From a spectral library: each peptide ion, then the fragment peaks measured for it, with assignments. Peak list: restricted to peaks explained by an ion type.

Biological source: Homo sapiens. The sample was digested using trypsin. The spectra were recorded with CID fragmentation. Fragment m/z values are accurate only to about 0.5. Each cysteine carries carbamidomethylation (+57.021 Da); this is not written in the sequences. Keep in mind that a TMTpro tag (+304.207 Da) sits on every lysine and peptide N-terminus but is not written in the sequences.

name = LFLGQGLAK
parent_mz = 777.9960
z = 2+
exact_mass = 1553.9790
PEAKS
390.35;31% a1
418.32;65% b1
451.37;85% y1
522.36;58% y2
565.36;58% b2
635.46;13% y3
678.51;84% b3
679.41;19% b3 iso1
692.48;65% y4
693.49;12% y4 iso1
735.47;26% b4
768.94;47% prec-H2O(2+)
803.55;15% y5-NH3
820.49;19% y5
863.57;52% b5
877.54;88% y6
878.55;17% y6 iso1
920.63;26% b6
990.62;52% y7
991.60;15% y7 iso1
1033.66;53% b7
1034.61;14% b7 iso1
1104.72;61% b8
1105.64;15% b8 iso1
1137.77;100% y8
1138.73;25% y8 iso1
Reliability: 99%

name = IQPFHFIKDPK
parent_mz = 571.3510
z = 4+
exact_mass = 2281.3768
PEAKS
418.27;8% b1
464.27;30% b5(2+)
498.48;14% y7(3+)
537.77;18% b6(2+)
540.97;14% b8(3+)
546.37;22% b2
548.40;100% y2
549.34;24% y2 iso1
579.31;12% b9(3+)
604.88;17% y5(2+)
663.36;5% y3
678.40;21% y6(2+)
746.91;9% y7(2+)
790.46;31% b4
Reliability: 99%